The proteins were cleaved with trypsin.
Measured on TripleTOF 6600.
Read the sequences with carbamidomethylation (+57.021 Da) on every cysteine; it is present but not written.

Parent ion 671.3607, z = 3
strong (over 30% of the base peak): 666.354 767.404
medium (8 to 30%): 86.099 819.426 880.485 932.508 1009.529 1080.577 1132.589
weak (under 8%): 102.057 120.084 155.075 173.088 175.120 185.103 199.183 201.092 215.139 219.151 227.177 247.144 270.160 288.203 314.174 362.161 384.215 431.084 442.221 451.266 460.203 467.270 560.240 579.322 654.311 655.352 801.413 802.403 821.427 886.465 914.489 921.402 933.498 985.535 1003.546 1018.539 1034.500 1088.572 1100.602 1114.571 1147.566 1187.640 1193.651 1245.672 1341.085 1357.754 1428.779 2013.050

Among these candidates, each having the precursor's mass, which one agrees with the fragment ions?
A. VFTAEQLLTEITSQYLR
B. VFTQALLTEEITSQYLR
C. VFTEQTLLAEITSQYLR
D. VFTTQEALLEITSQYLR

It is C, VFTEQTLLAEITSQYLR. Ion types: b and y; matched: 12 for A, 12 for B, 16 for C and 12 for D.

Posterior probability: 99%
Annotation: 767.404 (y6), 666.354 (y5), 880.485 (y7), 1132.589 (b10), 1080.577 (y9), 1009.529 (y8), 932.508 (b8), 819.426 (b7), 1003.546 (b9), 579.322 (y4), 1193.651 (y10), 1114.571 (b10-H2O), 175.120 (y1), 451.266 (y3), 801.413 (b7-H2O), 219.151 (a2), 914.489 (b8-H2O), 247.144 (b2), 985.535 (b9-H2O), 288.203 (y2), 227.177 (int LL), 1245.672 (b11), 802.403 (b7-NH3), 215.139 (int TL), 314.174 (int LAE), 460.203 (int TEQT)